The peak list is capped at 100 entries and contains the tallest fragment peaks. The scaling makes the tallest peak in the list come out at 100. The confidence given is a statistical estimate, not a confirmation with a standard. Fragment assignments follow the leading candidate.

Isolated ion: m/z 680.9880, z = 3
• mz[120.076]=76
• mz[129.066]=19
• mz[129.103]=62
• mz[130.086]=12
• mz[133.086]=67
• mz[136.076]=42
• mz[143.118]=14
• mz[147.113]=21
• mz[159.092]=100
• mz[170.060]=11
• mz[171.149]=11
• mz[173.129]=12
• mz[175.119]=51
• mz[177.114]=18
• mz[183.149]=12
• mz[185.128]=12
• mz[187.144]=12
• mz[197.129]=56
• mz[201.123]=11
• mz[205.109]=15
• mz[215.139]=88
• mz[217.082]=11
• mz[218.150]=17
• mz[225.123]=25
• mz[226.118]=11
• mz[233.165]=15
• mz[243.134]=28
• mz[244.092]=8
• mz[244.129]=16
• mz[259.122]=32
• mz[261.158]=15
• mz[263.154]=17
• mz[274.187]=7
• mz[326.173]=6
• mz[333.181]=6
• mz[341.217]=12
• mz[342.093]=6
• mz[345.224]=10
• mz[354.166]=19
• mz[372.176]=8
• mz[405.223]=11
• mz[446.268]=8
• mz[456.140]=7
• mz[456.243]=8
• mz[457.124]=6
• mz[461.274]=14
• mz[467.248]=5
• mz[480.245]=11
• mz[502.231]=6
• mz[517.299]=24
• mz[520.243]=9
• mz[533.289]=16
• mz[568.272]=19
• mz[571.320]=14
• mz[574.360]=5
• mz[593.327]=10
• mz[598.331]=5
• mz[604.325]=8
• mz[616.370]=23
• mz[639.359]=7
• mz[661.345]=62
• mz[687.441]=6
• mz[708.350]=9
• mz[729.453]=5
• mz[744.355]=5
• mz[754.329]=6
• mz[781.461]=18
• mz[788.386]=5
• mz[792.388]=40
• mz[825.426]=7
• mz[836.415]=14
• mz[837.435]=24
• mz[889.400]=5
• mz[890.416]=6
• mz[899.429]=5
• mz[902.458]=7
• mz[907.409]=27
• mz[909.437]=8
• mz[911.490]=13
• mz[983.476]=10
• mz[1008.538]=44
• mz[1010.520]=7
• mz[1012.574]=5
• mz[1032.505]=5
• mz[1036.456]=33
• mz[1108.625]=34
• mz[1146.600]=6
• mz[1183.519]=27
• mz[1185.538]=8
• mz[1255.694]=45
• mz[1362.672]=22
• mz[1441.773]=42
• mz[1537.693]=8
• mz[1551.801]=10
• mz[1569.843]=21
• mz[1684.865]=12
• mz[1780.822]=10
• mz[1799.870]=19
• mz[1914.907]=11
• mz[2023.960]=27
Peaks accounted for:
mz,ion
175.12,y1+
215.14,a2+
225.12,b2-H2O+
243.13,b2+
274.19,y2+
354.17,b3-H2O+
372.18,b3+
405.22,y3+
467.25,b4-H2O+
533.29,y4+
604.33,y5+
661.35,y6+
Plausible peptides:
1) EIELDDKFENM[Oxidation]GAQMVR: 99%
PTMs: oxidation on M11; Formula: C85H137N23O31S2; Error: +6.3 ppm; Matched intensity: 17%; Bonds covered: 8 of 16; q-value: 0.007

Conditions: The protease here was trypsin. The peptides were measured on Q Exactive.